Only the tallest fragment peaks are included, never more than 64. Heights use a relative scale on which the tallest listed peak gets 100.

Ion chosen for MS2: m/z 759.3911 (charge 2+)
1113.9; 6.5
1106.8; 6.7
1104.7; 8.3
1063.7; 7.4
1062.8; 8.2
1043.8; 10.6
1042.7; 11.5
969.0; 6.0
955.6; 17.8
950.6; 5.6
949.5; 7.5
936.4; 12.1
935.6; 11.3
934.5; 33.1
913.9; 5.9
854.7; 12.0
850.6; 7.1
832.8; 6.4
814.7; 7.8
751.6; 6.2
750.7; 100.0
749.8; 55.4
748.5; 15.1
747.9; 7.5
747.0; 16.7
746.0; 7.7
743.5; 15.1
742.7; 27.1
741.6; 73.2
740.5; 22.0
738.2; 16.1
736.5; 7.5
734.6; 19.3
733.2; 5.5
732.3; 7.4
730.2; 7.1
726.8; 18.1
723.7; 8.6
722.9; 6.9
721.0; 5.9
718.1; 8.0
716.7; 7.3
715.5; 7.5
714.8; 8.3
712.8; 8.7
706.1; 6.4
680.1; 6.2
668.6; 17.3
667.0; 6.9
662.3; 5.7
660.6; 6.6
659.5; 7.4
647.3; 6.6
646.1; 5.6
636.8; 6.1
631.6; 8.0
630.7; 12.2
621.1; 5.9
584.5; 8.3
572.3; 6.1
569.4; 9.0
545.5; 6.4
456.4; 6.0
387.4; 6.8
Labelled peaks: y5 (569.4), y6 +V (668.6), y9 +STV (955.6), y10 +S (1042.7), b9 (949.5), b3-H2O (387.4), parent-H2O++ (750.7), b9 isotope (950.6)
Likeliest peptide: EQFASSTVVSVAHR
P(correct): 98%
Chemical formula: C65H104N20O22 | Mass error: +2.8 ppm | Backbone bonds with an ion: 4 of 13 | Precursor neutral mass: 1516.768 Da | Order taken from the database: E1-A4, S6-V8, S10-R14

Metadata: The sample comes from Selaginella moellendorffii. Sample details: run type: fraction series; material: green tissue; extract: native protein extract, size exclusion chromatography; fraction: SEC fraction 12. Protease used: trypsin. Instrument | Orbitrap Fusion Lumos. The fragment scans are low resolution (about ±0.5 m/z).